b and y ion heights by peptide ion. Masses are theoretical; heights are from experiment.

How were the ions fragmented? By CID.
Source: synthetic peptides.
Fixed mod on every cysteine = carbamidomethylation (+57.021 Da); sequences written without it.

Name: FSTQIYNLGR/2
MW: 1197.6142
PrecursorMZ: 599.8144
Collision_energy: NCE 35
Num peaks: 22
175.119 1 y1
232.140 10 y2
235.108 4 b2
311.669 1 y5^2+
336.155 1 b3
345.224 8 y3
368.211 1 y6^2+
432.240 2 y7^2+
459.267 23 y4
464.214 8 b4
482.764 35 y8^2+
526.280 3 y9^2+
577.298 28 b5
622.331 100 y5
735.415 48 y6
740.361 7 b6
854.404 3 b7
863.473 17 y7
964.521 13 y8
967.488 6 b8
1024.510 2 b9
1051.553 3 y9

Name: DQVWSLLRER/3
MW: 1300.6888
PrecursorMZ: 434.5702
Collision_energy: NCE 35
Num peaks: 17
175.119 1 y1
230.635 1 y3^2+
244.093 18 b2
287.177 2 y4^2+
304.162 1 y2
343.161 6 b3
343.719 2 y5^2+
387.235 9 y6^2+
460.263 1 y3
480.275 60 y7^2+
529.809 100 y8^2+
564.296 1 b9^2+
593.838 1 y9^2+
616.273 1 b5
729.357 1 b6
773.463 1 y6
842.441 1 b7

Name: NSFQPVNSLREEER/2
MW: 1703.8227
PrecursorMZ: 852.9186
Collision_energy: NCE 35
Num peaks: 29
304.162 56 y2
349.151 19 b3
433.204 16 y3
477.209 6 b4
516.757 4 y8^2+
562.247 12 y4
572.299 1 b10^2+
574.262 3 b5
614.818 32 y10^2+
673.330 4 b6
678.847 9 y11^2+
701.341 12 b12^2+
718.348 18 y5
752.381 25 y12^2+
787.373 12 b7
795.897 14 y13^2+
831.432 37 y6
874.405 2 b8
918.464 7 y7
987.489 3 b9
1032.507 4 y8
1131.575 2 y9
1143.591 14 b10
1228.628 15 y10
1272.633 22 b11
1356.687 3 y11
1401.676 100 b12
1503.755 4 y12
1530.718 44 b13

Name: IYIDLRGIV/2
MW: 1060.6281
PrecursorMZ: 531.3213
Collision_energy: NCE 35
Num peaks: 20
231.170 1 y2
277.155 45 b2
288.192 1 y3
336.706 1 y6^2+
387.729 1 b6^2+
390.239 9 b3
393.248 7 y7^2+
416.240 15 b7^2+
444.293 5 y4
472.782 70 b8^2+
474.779 5 y8^2+
505.266 8 b4
557.377 12 y5
618.350 3 b5
672.404 33 y6
774.451 7 b6
785.488 100 y7
831.472 19 b7
944.556 20 b8
948.551 6 y8

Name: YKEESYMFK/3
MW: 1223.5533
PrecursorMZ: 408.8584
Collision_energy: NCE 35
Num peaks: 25
147.113 9 y1
211.108 1 b3^2+
213.114 8 y3^2+
275.629 8 b4^2+
292.166 6 b2
294.181 49 y2
294.646 49 y4^2+
319.145 23 b5^2+
338.162 14 y5^2+
400.677 44 b6^2+
402.683 66 y6^2+
421.208 5 b3
425.222 100 y3
466.197 5 b7^2+
467.205 3 y7^2+
531.252 43 y8^2+
539.731 7 b8^2+
550.251 9 b4
588.285 42 y4
637.283 14 b5
675.317 10 y5
800.346 7 b6
804.360 1 y6
931.387 2 b7
933.402 1 y7